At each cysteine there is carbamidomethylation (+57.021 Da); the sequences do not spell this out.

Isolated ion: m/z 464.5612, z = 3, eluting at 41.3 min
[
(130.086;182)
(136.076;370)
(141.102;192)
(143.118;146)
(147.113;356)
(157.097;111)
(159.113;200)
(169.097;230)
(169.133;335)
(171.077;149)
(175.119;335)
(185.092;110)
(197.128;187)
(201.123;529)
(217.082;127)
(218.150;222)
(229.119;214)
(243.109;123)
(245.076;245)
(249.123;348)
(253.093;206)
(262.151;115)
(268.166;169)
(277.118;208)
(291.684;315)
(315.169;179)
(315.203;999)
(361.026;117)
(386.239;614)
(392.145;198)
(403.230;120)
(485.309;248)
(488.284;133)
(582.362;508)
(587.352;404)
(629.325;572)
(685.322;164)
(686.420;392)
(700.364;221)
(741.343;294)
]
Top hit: FEDETTSPVAPAK [99%]
Molecular formula: C61H94N14O23; Calculated mass: 1390.6616 Da; Precursor mass error: +0.1 ppm; Share of listed intensity explained: 59%; Cleavages seen: 8 of 12; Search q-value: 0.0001; Observed mass: 1390.662 Da
Ions assigned: 130.09 -> y1-17; 141.10 -> int. AP-28; 147.11 -> y1; 157.10 -> int. SP-28; 169.10 -> int. AP; 169.13 -> int. PV-28; 185.09 -> int. SP; 197.13 -> int. PV; 201.12 -> y2-17; 217.08 -> int. ED-28; 218.15 -> y2; 245.08 -> int. ED; 249.12 -> a2; 268.17 -> int. PVA; 277.12 -> b2; 291.68 -> y6^2; 315.20 -> y3; 386.24 -> y4; 392.15 -> b3; 485.31 -> y5; 582.36 -> y6

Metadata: Sample organism: Cajanus cajan. The sample: material: leaf. The peptides result from digestion with trypsin. Data were collected on Q Exactive HF.